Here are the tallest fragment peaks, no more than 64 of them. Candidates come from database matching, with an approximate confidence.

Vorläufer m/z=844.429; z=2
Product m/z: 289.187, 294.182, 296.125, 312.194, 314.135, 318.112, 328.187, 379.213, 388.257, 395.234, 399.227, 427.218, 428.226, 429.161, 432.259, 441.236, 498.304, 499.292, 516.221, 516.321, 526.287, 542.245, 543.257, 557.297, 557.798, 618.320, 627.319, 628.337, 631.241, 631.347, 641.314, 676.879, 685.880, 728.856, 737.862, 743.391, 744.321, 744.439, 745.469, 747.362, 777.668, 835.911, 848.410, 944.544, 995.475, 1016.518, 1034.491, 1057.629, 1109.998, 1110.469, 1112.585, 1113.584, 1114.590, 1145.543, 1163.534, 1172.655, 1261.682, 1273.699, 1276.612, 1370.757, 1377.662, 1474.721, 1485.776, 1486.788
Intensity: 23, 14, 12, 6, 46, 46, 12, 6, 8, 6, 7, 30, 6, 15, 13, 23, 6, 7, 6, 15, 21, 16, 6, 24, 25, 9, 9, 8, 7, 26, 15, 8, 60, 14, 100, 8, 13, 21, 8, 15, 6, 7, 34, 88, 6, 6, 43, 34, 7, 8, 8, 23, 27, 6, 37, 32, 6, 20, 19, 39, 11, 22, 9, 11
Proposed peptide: MADPTDLVTLDQVAAK, probability 0.99
Mods: none; Elemental formula: C72H122N18O26S; Backbone bonds with an ion: 10 of 15; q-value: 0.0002; From protein: General secretory system II protein E, N-terminal domain protein (MXAN_1090, Q1DDC3); Taxon: Myxococcus xanthus; Neutral mass: 1686.843 Da; Peptide ends: one end was not made by the enzyme
Annotation:
289.187: y3 +AAK
388.257: y4 +V
516.321: y5 +Q
631.347: y6 +D
944.544: y9 +VTL
1057.629: y10 +L
1172.655: y11 +D
1273.699: y12 +T
1370.757: y13 +P
685.880: y13 2+
1485.776: y14 +D
743.391: y14 2+
318.112: b3 +MAD
516.221: b5 +PT
631.241: b6 +D
744.321: b7 +L
499.292: y5-NH3
676.879: y13-H2O 2+
835.911: precursor-NH3 2+
296.125: internal-DPT-H2O
314.135: internal-DPT
328.187: internal-DLV
427.218: internal-PTDL
429.161: internal-DPTD
526.287: internal-PTDLV
1486.788: y14 M+1

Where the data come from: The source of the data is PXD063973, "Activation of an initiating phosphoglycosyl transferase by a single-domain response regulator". The sample material stems from Myxococcus xanthus DK 1622. Proteolysis: trypsin. The instrument in this experiment was Orbitrap Exploris 480; ions were fragmented by HCD.